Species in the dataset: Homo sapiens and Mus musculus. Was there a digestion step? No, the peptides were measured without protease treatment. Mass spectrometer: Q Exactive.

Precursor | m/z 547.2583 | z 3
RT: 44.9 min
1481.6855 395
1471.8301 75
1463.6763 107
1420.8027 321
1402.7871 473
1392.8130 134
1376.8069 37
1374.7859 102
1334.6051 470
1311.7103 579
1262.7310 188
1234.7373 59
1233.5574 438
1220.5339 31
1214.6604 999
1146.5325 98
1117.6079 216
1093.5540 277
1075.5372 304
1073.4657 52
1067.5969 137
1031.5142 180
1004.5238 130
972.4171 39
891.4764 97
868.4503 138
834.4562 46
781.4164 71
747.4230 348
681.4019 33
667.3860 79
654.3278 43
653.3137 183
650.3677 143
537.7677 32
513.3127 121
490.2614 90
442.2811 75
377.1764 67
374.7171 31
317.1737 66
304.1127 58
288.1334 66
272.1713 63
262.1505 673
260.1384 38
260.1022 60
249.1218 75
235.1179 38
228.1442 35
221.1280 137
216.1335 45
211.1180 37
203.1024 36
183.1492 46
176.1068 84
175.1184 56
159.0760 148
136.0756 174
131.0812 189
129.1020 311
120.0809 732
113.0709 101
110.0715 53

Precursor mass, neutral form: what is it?
Applying (m/z − 1.00728) × 3 yields 1638.753 Da.

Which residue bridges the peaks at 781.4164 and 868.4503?
That is a gap of 87.0339, so it matches serine (S) (residue mass 87.0320).

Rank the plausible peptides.
GTFTSDYSKYLDSR
Assignment confidence: 0.99

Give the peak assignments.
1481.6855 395 [y12]
1471.8301 75 [none]
1463.6763 107 [y12-18]
1420.8027 321 [none]
1402.7871 473 [none]
1392.8130 134 [none]
1376.8069 37 [none]
1374.7859 102 [none]
1334.6051 470 [y11]
1311.7103 579 [none]
1262.7310 188 [none]
1234.7373 59 [none]
1233.5574 438 [none]
1220.5339 31 [none]
1214.6604 999 [none]
1146.5325 98 [y9]
1117.6079 216 [none]
1093.5540 277 [none]
1075.5372 304 [none]
1073.4657 52 [none]
1067.5969 137 [none]
1031.5142 180 [y8]
1004.5238 130 [none]
972.4171 39 [none]
891.4764 97 [none]
868.4503 138 [y7]
834.4562 46 [none]
781.4164 71 [y6]
747.4230 348 [none]
681.4019 33 [none]
667.3860 79 [none]
654.3278 43 [none]
653.3137 183 [none]
650.3677 143 [none]
537.7677 32 [none]
513.3127 121 [none]
490.2614 90 [y4]
442.2811 75 [none]
377.1764 67 [y3]
374.7171 31 [none]
317.1737 66 [none]
304.1127 58 [int TSD]
288.1334 66 [b3-18]
272.1713 63 [none]
262.1505 673 [y2]
260.1384 38 [none]
260.1022 60 [none]
249.1218 75 [none]
235.1179 38 [none]
228.1442 35 [none]
221.1280 137 [none]
216.1335 45 [none]
211.1180 37 [none]
203.1024 36 [none]
183.1492 46 [none]
176.1068 84 [none]
175.1184 56 [y1]
159.0760 148 [b2]
136.0756 174 [imm(Y)]
131.0812 189 [a2]
129.1020 311 [none]
120.0809 732 [imm(F)]
113.0709 101 [none]
110.0715 53 [none]

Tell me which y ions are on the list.
y1, y2, y3, y4, y6, y7, y8, y9, y11 and y12.

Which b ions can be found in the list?
b2.

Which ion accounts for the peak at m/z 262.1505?
m/z 262.1505 is labelled y2, which refers to the last 2 residues (SR), charge 1+.